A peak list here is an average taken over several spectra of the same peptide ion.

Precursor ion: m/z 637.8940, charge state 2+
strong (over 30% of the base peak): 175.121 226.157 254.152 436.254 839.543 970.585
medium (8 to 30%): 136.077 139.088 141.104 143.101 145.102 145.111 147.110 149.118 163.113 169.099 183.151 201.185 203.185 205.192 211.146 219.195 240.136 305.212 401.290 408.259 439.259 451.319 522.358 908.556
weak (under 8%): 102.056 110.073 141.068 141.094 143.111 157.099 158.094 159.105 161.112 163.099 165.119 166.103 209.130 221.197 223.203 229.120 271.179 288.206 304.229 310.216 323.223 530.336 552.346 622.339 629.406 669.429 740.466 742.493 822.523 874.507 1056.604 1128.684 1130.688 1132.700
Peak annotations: y1 +R (175.121), y2 +I (288.206), y3 +I (401.290), y4 +E (530.336), y5 +V (629.406), y6 +L (742.493), y7 +P (839.543), b1 +[iTRAQ8plex]-M (436.254), b5 (874.507), y1-17 (158.094), y2-17 (271.179), y7-17 (822.523), a1 (408.259), int PLV (310.216), int PLVE (439.259), int PLVEI (552.346), imm E (102.056), tag ion (305.212)
ID: [iTRAQ8plex]-MPLVEIIR (0.99)
Share of listed intensity explained: 30%; Bond coverage: 7 of 7; From protein: Fatty acid oxidation complex subunit alpha (fadB, P21177); Position in protein: 458-465; Species: Escherichia coli; Order taken from the database: none

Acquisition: The biological source of the sample is Escherichia coli. These are HCD spectra.